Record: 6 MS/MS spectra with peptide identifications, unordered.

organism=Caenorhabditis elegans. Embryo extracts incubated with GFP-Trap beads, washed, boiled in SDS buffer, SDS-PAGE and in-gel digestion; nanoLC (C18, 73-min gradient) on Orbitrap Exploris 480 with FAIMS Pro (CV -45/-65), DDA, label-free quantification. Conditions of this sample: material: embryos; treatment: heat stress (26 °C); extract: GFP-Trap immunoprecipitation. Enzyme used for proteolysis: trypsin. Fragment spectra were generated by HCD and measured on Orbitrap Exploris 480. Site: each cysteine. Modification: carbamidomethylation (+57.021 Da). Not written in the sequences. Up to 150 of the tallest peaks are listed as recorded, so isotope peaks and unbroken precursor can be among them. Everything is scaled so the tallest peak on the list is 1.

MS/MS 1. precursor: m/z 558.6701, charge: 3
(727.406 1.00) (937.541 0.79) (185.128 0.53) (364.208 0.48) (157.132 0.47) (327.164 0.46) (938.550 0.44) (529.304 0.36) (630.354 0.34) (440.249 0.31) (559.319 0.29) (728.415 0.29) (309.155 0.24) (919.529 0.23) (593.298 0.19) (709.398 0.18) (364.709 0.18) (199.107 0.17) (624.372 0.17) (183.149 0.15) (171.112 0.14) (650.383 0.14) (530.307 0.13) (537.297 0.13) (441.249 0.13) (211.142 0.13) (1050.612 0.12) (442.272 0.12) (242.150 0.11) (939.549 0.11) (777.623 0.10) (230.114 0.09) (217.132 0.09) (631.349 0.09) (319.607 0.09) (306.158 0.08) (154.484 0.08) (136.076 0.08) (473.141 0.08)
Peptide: AIIPTQLPLPTSGLPR (prob. 90%)
Peak assignments:
a2	157.132
internal GL	171.112
internal IP-CO	183.149
b2	185.128
internal PT	199.107
internal IP	211.142
internal TQ	230.114
internal QL	242.150
internal PTQ-H2O	309.155
internal PTQ	327.164
y7^2	364.208
y7^2 M+1	364.709
internal IPTQ	440.249
internal IPTQ M+1	441.249
y4	442.272
y5	529.304
y5 M+1	530.307
internal PTQLP	537.297
b6	624.372
y6	630.354
internal PTQLPL	650.383
y7-H2O	709.398
y7	727.406
y7 M+1	728.415
y9-H2O	919.529
y9	937.541
y9 M+1	938.550
y9 M+2	939.549
y10	1050.612

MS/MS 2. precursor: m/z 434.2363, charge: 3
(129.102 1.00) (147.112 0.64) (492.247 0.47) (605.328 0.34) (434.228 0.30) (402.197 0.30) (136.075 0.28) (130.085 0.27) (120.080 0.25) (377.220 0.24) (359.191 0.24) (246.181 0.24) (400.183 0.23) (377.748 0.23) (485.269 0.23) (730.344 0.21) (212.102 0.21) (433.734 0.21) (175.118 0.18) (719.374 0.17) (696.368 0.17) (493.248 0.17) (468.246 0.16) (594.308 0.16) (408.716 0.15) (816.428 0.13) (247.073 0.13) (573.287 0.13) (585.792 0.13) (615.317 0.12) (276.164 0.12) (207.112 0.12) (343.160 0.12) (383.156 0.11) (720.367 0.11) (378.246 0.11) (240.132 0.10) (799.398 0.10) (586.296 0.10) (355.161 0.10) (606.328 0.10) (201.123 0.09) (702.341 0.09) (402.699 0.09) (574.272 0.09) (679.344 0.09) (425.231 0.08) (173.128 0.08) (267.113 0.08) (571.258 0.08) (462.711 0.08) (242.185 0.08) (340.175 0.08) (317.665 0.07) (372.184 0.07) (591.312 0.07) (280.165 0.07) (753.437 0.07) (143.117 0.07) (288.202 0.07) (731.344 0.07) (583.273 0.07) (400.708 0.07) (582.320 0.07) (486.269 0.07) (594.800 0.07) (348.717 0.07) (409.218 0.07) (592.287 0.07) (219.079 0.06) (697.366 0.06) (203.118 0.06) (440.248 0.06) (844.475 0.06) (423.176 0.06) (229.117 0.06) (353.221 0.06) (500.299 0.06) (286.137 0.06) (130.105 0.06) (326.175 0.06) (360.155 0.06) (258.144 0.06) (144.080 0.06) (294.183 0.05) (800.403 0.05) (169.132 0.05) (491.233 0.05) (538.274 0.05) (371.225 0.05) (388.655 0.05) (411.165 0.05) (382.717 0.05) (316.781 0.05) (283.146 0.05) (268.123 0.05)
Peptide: IKENPNIDMVK (prob. 99%)
Peak assignments:
y1-H2O	129.102
y1-NH3	130.085
y1-H2O M+1	130.105
y1	147.112
b2	242.185
y2	246.181
b5-NH3^2	283.146
b6-NH3^2	340.175
internal NID	343.160
b3-H2O	353.221
internal IDM	360.155
b3	371.225
internal KEN	372.184
y3	377.220
y7^2	408.716
y7^2 M+1	409.218
b4-NH3	468.246
b4	485.269
b4 M+1	486.269
y4	492.247
y4 M+1	493.248
b5	582.320
y10-NH3^2	585.792
y10-NH3^2 M+1	586.296
y10^2	594.308
y5	605.328
y5 M+1	606.328
b6-NH3	679.344
b6	696.368
b6 M+1	697.366
y6-NH3	702.341
y6	719.374
y7-NH3	799.398
y7-NH3 M+1	800.403
y7	816.428

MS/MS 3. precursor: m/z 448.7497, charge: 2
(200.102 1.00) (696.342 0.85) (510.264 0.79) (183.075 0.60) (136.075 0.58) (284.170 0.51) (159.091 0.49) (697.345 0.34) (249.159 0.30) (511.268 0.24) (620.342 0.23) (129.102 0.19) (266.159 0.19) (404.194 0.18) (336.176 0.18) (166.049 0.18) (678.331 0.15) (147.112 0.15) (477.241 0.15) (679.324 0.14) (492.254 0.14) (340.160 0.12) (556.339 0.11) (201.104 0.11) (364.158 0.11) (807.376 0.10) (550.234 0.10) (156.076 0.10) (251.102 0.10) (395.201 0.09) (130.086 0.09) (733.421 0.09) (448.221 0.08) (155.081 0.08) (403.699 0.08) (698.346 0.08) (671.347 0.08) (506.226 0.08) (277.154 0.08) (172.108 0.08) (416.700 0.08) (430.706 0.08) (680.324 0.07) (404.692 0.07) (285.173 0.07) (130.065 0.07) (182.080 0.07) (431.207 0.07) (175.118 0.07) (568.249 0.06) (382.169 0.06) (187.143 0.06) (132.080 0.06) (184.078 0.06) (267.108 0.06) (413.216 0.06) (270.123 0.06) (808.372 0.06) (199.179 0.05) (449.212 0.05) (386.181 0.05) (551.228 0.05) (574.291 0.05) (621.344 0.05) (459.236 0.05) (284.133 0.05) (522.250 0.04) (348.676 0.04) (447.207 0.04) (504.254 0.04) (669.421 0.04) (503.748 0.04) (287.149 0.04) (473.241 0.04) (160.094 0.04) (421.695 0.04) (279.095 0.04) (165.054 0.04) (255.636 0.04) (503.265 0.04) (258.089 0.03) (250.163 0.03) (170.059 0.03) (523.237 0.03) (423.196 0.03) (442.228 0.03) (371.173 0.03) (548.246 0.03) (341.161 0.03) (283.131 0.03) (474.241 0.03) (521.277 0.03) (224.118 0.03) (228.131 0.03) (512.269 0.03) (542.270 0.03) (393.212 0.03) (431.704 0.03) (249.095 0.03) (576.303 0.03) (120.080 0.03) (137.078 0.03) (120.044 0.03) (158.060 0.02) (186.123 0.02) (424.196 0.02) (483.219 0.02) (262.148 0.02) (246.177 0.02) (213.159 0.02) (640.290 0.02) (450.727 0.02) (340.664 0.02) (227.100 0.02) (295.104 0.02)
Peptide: YLVQM[+15.9949]VK (prob. 99%)
Peak assignments:
y1-H2O	129.102
y1-NH3	130.086
imm. Y	136.075
imm. Y M+1	137.078
y1	147.112
y2	246.177
a2	249.159
a2 M+1	250.163
b2	277.154
y3	393.212
y4-NH3	504.254
y4	521.277
y5-CH4SO	556.339
y5	620.342
y5 M+1	621.344
y6-CH4SO	669.421
y6	733.421

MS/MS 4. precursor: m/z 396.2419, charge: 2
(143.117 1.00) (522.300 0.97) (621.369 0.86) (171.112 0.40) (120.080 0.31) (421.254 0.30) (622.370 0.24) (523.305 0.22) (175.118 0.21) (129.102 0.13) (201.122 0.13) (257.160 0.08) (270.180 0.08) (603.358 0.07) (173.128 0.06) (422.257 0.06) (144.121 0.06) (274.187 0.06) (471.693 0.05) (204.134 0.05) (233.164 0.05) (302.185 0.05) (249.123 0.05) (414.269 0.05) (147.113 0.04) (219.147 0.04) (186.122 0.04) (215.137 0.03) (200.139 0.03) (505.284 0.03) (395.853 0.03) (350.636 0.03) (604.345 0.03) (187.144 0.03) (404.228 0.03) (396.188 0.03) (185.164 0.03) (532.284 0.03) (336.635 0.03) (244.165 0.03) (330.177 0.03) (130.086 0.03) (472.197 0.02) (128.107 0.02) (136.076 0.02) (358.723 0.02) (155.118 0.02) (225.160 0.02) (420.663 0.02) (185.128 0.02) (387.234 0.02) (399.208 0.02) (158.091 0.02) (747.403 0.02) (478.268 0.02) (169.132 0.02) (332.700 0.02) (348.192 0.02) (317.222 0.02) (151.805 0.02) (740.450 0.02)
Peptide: GLVTFVR (prob. 95%)
Peak assignments:
imm. F	120.080
a2	143.117
a2 M+1	144.121
y1-NH3	158.091
b2	171.112
internal VT-CO	173.128
y1	175.118
internal VT	201.122
internal TF	249.123
y2-NH3	257.160
b3	270.180
y2	274.187
y5-H2O^2	302.185
internal VTF-H2O	330.177
internal VTF	348.192
y6-H2O^2	358.723
prec-H2O^2	387.234
y3-NH3	404.228
y3	421.254
y3 M+1	422.257
y4	522.300
y4 M+1	523.305
y5-H2O	603.358
y5-NH3	604.345
y5	621.369
y5 M+1	622.370

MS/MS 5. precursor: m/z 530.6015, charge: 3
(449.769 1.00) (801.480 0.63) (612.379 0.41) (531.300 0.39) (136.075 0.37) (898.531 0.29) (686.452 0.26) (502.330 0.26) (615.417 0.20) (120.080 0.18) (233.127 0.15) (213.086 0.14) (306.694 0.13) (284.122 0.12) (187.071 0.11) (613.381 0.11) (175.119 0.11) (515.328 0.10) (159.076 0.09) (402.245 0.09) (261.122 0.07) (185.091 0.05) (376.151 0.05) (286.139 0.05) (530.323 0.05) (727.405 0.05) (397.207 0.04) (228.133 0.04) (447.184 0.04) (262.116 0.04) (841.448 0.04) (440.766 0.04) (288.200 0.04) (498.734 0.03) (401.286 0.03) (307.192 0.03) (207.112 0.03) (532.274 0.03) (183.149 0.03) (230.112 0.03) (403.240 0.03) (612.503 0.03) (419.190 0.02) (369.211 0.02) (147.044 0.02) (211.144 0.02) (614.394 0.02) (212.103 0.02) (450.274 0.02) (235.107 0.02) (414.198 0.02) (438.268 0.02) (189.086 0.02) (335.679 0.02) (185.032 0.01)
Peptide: DAVQTSFNDPLNLR (prob. 99%)
Peak assignments:
imm. F	120.080
a2	159.076
y1	175.119
b2	187.071
b3	286.139
y2	288.200
y5^2	306.694
y3	402.245
b4	414.198
internal PLNL	438.268
y4	515.328
y5	612.379
y5 M+1	613.381
y6	727.405
y7	841.448

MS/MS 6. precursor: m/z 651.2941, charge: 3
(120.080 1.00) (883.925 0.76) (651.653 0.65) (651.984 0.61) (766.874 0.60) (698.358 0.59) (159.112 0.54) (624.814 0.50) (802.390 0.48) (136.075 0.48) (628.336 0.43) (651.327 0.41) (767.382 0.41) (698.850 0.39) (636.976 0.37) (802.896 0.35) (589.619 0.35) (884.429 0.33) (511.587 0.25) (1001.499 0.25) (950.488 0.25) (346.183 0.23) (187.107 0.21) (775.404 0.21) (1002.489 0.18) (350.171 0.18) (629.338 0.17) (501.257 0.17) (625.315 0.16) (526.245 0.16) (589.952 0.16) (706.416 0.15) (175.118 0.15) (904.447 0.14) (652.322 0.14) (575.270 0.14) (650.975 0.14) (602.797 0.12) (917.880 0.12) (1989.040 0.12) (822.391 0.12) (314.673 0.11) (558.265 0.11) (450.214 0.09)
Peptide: ESQETNDFPEFPDQIR (prob. 90%)
Peak assignments:
imm. F	120.080
y1	175.118
y5^2	314.673
y8^2	501.257
y5	628.336
y5 M+1	629.338
y6	775.404
y7	904.447
y8	1001.499